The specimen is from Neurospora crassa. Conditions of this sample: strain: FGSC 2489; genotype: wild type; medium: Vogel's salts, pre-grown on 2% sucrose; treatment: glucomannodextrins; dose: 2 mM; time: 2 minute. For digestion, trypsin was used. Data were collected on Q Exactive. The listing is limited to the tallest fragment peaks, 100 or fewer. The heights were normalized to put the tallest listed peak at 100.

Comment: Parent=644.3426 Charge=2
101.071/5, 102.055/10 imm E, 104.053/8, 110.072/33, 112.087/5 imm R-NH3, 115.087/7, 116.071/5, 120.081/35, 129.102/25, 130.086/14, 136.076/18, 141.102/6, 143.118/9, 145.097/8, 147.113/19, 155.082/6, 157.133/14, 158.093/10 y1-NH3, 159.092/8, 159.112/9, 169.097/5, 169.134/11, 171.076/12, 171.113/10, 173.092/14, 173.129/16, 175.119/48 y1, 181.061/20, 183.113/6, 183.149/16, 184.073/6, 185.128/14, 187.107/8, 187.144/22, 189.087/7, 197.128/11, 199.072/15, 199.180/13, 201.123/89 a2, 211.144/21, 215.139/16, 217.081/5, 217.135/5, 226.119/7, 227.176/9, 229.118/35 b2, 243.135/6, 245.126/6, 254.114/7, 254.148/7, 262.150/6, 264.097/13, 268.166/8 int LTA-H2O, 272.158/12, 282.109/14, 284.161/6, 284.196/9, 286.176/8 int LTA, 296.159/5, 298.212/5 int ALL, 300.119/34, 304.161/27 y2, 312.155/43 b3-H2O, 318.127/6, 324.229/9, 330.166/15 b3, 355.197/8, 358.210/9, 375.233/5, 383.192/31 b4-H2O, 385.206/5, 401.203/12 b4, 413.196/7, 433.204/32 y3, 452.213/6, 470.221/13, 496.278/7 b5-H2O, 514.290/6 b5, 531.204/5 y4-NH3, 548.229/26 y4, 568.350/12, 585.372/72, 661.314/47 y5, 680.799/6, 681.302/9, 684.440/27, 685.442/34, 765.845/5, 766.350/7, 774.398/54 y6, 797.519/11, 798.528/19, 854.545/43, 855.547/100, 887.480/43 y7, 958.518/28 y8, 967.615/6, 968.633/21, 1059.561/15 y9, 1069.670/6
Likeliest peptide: DLTALLLDEER
Conf.: confident, 99%
Modifications: none
Chemical formula: C55H94N14O21
Precursor error: -0.9 ppm
Explained intensity: 36%
Precursor neutral mass: 1286.671 Da